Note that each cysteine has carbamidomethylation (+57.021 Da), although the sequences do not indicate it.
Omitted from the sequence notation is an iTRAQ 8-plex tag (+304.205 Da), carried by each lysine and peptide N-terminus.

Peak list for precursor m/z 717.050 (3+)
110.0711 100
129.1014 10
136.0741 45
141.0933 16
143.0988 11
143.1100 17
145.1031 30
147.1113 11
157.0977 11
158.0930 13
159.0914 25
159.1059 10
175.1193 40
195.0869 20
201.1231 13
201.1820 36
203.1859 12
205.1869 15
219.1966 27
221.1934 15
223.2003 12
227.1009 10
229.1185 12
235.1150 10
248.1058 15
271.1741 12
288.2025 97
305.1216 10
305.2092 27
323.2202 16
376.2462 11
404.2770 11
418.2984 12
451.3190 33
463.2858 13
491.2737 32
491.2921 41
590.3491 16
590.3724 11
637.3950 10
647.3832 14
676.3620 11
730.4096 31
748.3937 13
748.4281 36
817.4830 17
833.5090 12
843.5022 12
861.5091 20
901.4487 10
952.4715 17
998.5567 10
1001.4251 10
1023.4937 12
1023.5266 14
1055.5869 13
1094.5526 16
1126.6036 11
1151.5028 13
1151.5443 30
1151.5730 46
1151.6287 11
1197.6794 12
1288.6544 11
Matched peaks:
110.0711  Imm-H
288.2025  y2
1151.5730  y11
136.0741  Imm-Y
491.2921  b1
175.1193  y1
748.4281  b4
730.4096  b4-H2O
159.0914  Imm-W
195.0869  internal HG
861.5091  b5
952.4715  y8
1094.5526  y10
590.3491  b2
647.3832  b3
1023.5266  y9
1055.5869  b7
201.1231  internal TV
158.0930  y1-NH3
271.1741  y2-NH3
1197.6794  b9
843.5022  b5-H2O
229.1185  internal DL
157.0977  internal VG
998.5567  b6
129.1014  internal VG-CO
Suggested sequence: WVGTIHGAAGTVYEDLR (confidence 0.99)
Mods: only the fixed ones | Elemental formula: C90[13C]7H149N26[15N]O28 | Calculated monoisotopic mass: 2148.1271 Da | Intensity explained: 54% | Source protein: Ubiquitin conjugating enzyme E2 C (UBE2C, A0ABI8A327) | Residues: 138-154 | Protein's organism: Felis catus | Precursor neutral mass: 2148.128 Da | Stretches of unproven order: G10-D15

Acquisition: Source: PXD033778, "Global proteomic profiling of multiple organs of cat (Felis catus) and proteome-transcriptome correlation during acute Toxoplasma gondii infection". This sample is of Felis catus origin. Conditions of this sample: time: 7 days post-infection. Enzymatic digestion was performed using trypsin. Instrument: TripleTOF 5600.